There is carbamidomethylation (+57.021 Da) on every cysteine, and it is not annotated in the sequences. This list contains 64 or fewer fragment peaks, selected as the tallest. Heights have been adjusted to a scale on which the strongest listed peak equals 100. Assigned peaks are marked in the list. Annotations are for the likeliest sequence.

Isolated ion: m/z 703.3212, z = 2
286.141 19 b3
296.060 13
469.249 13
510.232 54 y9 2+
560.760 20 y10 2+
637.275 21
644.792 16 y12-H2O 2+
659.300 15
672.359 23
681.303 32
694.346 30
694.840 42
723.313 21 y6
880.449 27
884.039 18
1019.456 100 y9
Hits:
#1 VADTPAQCATSER | 90%
Modified residues: only the fixed ones
Chemical formula: C55H92N18O23S
Precursor mass error: -1.8 ppm
Share of listed intensity explained: 50%
Backbone bonds with an ion: 3 of 12
Source protein: Lipoprotein (MXAN_2270, Q1DA32)
Location: 76-88
Observed mass: 1404.628 Da
Residues the ladder does not order: V1-D3, P5-Q7, C8-R13

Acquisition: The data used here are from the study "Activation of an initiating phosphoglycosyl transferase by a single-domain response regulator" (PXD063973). Source organism: Myxococcus xanthus DK 1622. Sample conditions: strain: DK1622 background; material: cells. The proteins had been digested by trypsin. Instrument = Orbitrap Exploris 480; fragmentation = HCD.